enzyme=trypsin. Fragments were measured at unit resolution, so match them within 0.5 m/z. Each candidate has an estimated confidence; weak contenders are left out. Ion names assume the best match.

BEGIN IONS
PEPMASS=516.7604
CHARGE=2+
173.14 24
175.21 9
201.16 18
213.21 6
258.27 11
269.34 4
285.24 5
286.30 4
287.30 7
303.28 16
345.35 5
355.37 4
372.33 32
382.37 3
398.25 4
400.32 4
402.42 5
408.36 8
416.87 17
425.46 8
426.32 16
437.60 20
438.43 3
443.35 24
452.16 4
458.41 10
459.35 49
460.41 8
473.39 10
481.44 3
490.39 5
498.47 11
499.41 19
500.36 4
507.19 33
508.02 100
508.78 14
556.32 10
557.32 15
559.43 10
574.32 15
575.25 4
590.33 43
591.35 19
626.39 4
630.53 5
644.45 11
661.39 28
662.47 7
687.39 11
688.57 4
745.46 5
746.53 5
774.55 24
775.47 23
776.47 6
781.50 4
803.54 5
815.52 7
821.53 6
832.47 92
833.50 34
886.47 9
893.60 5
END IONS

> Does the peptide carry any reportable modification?
No modification to report.

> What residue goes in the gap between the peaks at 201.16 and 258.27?
Delta = 57.11; match: glycine (G) (residue mass 57.02).

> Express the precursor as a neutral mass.
Computed: 1031.506 Da. Method: (m/z − 1.00728) × 2.

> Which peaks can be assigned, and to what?
a2 at 173.14; b2 at 201.16; b3 at 258.27; y3 at 372.33; y8^2+ at 416.87; b5-17 at 426.32; b5 at 443.35; y4 at 459.35; y4 M+1 at 460.41; y9^2+ at 473.39; precursor-18^2+ at 508.02; b6-18 at 556.32; b6-17 at 557.32; b6 at 574.32; b6 M+1 at 575.25; y5 at 590.33; y5 M+1 at 591.35; b7-17 or y6-17 at 644.45; y6 or b7 at 661.39; y7 at 775.47; y7 M+1 at 776.47; y8-17 at 815.52; y8 at 832.47; y8 M+1 at 833.50; b9 at 886.47

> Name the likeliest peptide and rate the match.
SLGNAMSPQK
Confidence: 99%